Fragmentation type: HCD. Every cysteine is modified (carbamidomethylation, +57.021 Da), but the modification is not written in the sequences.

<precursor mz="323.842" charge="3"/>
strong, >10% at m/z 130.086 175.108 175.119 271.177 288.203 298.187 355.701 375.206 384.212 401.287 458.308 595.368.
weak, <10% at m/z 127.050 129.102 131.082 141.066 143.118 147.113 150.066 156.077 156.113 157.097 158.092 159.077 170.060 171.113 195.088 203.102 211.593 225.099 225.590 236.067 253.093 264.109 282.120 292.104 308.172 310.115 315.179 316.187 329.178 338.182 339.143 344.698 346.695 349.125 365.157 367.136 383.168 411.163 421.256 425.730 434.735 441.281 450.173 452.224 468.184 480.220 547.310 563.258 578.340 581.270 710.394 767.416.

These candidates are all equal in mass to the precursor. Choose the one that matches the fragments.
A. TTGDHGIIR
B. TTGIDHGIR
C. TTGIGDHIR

TTGDHGIIR, choice A. Matched ions (b and y): 12 for A, 8 for B and 8 for C.

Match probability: 0.99
What each peak is:
* 458.308 = y4
* 298.187 = y5^2
* 175.119 = y1
* 595.368 = y5
* 384.212 = y7^2
* 288.203 = y2
* 401.287 = y3
* 271.177 = y2-17
* 175.108 = a2
* 375.206 = y7-18^2
* 355.701 = y6^2
* 434.735 = y8^2
* 310.115 = int. GDH
* 253.093 = int. DH
* 159.077 = int. TG
* 158.092 = y1-17
* 425.730 = y8-18^2
* 367.136 = int. GDHG
* 225.099 = int. DH-28
* 308.172 = int. HGI
* 710.394 = y6
* 346.695 = y6-18^2
* 195.088 = int. HG
* 767.416 = y7
* 131.082 = int. TG-28
* 441.281 = y4-17
* 203.102 = b2
* 141.066 = int. TG-18
* 411.163 = int. TGDH
* 143.118 = int. GI-28
* 421.256 = int. HGII
* 578.340 = y5-17
* 171.113 = int. GI